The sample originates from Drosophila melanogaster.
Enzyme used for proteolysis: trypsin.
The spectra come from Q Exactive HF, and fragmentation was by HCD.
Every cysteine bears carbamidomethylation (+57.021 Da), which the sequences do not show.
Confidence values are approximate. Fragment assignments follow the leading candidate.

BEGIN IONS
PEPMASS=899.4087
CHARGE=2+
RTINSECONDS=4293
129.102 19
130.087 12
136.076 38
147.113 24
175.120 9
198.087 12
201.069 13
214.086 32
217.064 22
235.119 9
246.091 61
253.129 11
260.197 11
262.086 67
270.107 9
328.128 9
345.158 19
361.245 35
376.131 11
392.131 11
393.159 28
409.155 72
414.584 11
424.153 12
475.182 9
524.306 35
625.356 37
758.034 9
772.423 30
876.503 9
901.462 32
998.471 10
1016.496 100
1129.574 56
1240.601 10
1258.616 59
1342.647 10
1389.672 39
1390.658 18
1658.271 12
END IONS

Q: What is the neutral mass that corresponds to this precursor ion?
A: 1796.803 Da; that is (m/z − 1.00728) times 2.

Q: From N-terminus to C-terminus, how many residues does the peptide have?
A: 14 residues.

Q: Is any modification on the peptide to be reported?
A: Yes (oxidation on M1).

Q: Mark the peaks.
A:
- y1, 147.113
- y2, 260.197
- y3, 361.245
- y4, 524.306
- y5, 625.356
- y6, 772.423
- y7, 901.462
- y8, 1016.496
- y9, 1129.574
- y10, 1258.616
- y11, 1389.672
- b2, 262.086
- b3, 409.155
- y1-H2O, 129.102
- y1-NH3, 130.087
- y10-H2O, 1240.601
- b2-CH4SO, 198.087
- b3-CH4SO, 345.158
- b3-NH3, 392.131
- internal NFM, 393.159
- imm(Y), 136.076

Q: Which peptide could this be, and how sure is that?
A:
* M[Oxidation]NFMEIDEFTYTLK	highly likely